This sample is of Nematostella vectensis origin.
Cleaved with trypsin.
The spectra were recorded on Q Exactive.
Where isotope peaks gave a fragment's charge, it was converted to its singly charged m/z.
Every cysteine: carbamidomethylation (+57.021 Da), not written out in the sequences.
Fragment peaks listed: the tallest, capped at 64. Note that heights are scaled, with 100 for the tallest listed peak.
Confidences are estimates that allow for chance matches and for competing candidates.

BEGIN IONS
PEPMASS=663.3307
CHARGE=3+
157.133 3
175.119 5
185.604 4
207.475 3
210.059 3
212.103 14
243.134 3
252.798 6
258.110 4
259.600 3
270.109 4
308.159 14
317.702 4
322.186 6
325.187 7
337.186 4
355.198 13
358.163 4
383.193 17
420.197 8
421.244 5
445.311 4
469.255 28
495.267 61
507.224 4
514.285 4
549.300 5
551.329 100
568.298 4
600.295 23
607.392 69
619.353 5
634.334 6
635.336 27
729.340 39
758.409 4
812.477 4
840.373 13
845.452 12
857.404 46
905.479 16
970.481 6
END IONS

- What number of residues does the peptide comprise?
  Length: 16 residues.

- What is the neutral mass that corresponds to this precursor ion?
  1986.970 Da. Working: subtract the proton mass 1.00728 from the m/z, then multiply by 3.

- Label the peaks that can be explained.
  175.119: y1 +R
322.186: y2 +F
469.255: y3 +F
600.295: y4 +M
729.340: y5 +E
857.404: y6 +Q
970.481: y7 +L
514.285: b5
840.373: y6-NH3
420.197: y6-H2O 2+
270.109: b3-H2O
383.193: b4-H2O
358.163: int(LED)

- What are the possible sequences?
  EGTIILEDFLQEMFFR
Conf.: 0.99
Runners-up: none in contention

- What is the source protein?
  G domain-containing protein (NEMVEDRAFT_v1g218210, A7SVQ4), residues 170 to 185.

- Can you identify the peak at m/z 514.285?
  The ion b5 gives the peak at m/z 514.285; it corresponds to the first 5 residues (EGTII), charge 1+.

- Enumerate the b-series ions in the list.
  b5.

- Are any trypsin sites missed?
  The peptide contains none.